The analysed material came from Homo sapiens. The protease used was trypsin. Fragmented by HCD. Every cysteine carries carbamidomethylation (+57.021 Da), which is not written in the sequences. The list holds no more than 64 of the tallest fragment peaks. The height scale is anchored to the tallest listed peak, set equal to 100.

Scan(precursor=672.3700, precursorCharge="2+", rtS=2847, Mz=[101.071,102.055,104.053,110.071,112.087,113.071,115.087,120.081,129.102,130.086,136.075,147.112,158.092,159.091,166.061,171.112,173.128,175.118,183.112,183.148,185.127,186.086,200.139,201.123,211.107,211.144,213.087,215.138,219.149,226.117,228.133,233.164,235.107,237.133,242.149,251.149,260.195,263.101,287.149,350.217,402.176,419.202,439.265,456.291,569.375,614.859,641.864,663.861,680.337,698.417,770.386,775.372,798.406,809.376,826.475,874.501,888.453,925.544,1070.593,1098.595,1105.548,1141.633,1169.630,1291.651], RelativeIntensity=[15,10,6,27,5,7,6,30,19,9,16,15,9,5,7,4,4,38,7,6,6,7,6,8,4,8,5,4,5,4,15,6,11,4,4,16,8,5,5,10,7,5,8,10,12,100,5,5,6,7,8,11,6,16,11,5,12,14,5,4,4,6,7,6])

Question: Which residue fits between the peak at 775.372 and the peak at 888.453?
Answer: Gap of 113.081 observed, consistent with residue mass 113.084 for leucine or isoleucine (L/I).

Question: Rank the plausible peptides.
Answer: DFRVQELPLAR (confidence 99%)

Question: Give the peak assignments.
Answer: 175.118 y1, 456.291 y4, 569.375 y5, 698.417 y6, 826.475 y7, 925.544 y8, 614.859 y10++, 263.101 b2, 419.202 b3, 775.372 b6, 888.453 b7, 1098.595 b9, 1169.630 b10, 158.092 y1-NH3, 439.265 y4-NH3, 402.176 b3-NH3, 235.107 a2, 1070.593 a9, 1141.633 a10, 663.861 p-NH3++, 183.148 int. LP-CO, 185.127 int. LA, 200.139 int. VQ-CO, 211.144 int. LP, 228.133 int. VQ, 101.071 Imm-Q, 102.055 Imm-E, 112.087 Imm-R-NH3, 120.081 Imm-F

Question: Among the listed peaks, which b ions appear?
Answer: b2, b3, b6, b7, b9 and b10.

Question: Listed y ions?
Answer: y1, y4, y5, y6, y7, y8 and y10.